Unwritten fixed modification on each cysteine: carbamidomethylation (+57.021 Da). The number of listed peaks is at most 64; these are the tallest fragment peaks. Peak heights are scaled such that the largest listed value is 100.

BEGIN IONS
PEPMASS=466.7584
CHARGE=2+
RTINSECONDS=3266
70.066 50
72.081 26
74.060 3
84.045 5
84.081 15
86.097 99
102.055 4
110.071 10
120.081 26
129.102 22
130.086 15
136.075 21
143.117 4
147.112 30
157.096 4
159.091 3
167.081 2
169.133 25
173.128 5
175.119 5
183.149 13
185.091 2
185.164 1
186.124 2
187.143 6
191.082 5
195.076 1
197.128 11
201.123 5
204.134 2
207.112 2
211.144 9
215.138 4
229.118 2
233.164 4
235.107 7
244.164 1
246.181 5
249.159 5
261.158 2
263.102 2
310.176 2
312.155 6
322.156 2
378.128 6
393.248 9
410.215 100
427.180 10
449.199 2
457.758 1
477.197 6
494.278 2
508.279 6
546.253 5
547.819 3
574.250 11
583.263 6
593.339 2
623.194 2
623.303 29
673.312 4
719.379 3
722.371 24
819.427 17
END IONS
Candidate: LPVDDFVK
Match confidence: 99%
Molecular formula: C44H69N9O13; Calculated monoisotopic mass: 931.5015 Da; Matched intensity: 80%; Backbone bonds with an ion: 7 of 7; Source protein: Dipeptidase (100113490, A0A7M7QBC7); Position in protein: 31-38
Fragment annotation:
Imm-P: 70.066
Imm-V: 72.081
Imm-K-NH3: 84.081
Imm-L/I: 86.097
Imm-F: 120.081
y1-H2O: 129.102
y1-NH3: 130.086
y1: 147.112
int(PV-CO): 169.133
a2: 183.149
int(PV): 197.128
b2: 211.144
int(DF-CO): 235.107
y2: 246.181
int(DF): 263.102
y5(2+): 312.155
int(DDF): 378.128
y3: 393.248
y7(2+): 410.215
int(PVDD): 427.180
int(VDDF): 477.197
y4: 508.279
int(PVDDF): 574.250
y5: 623.303
y6: 722.371
y7: 819.427

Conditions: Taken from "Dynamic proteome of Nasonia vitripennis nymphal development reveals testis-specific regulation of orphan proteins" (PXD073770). The sample was sourced from Nasonia vitripennis. The peptides result from digestion with trypsin. The instrument in this experiment was Q Exactive HF.